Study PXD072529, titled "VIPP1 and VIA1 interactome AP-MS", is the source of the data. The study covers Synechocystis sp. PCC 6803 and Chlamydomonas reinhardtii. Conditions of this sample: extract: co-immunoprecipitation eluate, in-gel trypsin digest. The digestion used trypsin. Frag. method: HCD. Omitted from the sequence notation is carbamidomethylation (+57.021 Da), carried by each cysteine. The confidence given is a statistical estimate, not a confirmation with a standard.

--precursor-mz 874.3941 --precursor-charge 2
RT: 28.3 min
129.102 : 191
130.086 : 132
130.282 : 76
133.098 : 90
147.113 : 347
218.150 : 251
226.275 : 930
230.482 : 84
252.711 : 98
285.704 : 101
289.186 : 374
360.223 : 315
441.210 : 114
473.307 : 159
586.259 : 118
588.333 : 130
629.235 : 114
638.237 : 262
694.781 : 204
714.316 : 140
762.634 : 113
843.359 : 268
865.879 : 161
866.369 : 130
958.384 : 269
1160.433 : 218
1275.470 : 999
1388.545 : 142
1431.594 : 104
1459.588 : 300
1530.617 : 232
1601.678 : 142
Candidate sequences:
#1 RGGEGEGAEDSDDIAAAK [0.99]
Theoretical neutral mass: 1746.7656 Da; Precursor error: +4.6 ppm; Bond coverage: 10 of 17; Neutral mass: 1746.774 Da; Stretches of unproven order: R1-E6, G7-A8, S11-D12
Marked peaks: y1-H2O = 129.102; y1-NH3 = 130.086; y1 = 147.113; y2 = 218.150; y3 = 289.186; y4 = 360.223; y5 = 473.307; b6 = 586.259; y6 = 588.333; b13-H2O^2 = 629.235; b13^2 = 638.237; b14^2 = 694.781; b8 = 714.316; b9 = 843.359; prec-NH3^2 = 865.879; b10 = 958.384; b12 = 1160.433; b13 = 1275.470; b14 = 1388.545; a15 = 1431.594; b15 = 1459.588; b16 = 1530.617; b17 = 1601.678